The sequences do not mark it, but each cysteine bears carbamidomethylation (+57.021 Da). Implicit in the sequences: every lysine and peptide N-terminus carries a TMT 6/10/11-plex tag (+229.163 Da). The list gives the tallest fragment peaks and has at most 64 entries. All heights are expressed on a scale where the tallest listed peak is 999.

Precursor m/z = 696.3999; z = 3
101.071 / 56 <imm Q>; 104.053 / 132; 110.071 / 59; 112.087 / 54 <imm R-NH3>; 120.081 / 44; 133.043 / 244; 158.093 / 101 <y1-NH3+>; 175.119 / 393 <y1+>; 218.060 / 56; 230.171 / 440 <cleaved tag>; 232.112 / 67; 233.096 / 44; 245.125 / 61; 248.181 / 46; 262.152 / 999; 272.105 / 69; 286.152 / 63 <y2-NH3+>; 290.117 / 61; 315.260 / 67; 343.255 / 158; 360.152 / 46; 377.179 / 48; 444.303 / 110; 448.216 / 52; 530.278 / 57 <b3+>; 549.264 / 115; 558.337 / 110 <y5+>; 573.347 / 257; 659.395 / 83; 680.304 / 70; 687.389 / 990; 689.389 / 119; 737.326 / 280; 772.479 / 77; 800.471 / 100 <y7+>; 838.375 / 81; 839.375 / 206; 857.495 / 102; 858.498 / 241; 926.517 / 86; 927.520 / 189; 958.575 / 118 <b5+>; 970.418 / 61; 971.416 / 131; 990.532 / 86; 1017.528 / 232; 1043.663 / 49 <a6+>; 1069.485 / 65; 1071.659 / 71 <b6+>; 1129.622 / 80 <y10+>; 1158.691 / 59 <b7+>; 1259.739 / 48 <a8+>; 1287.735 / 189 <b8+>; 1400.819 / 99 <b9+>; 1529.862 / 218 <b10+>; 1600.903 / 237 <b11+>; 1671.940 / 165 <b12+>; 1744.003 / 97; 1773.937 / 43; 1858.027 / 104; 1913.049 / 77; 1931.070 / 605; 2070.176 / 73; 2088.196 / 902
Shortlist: {"DANAKLSELEAALQR": 0.99}
Modified residues: only the fixed ones
Formula: C84[13C]8H157N23[15N]2O29
Calculated monoisotopic mass: 2086.1788 Da
Cleavages seen: 10 of 14
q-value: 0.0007
Protein match: Keratin, type II cytoskeletal 8 (KRT8, P05787)

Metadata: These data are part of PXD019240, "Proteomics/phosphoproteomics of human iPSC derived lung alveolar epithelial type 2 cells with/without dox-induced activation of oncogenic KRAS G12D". The sample under study is from Homo sapiens. Sample conditions: strain: iPSC line with NKX2-1 GFP and SFTPC tdTomato reporters; material: iPSC-derived alveolar epithelial type 2 cells; genotype: doxycycline-inducible KRAS G12D in AAVS1; extract: whole proteome; tmt mix: doxycycline vs vehicle. Digestion enzyme: trypsin. These spectra were measured on Q Exactive HF-X. Fragment peaks have been charge-reduced to 1+ wherever their charge could be determined.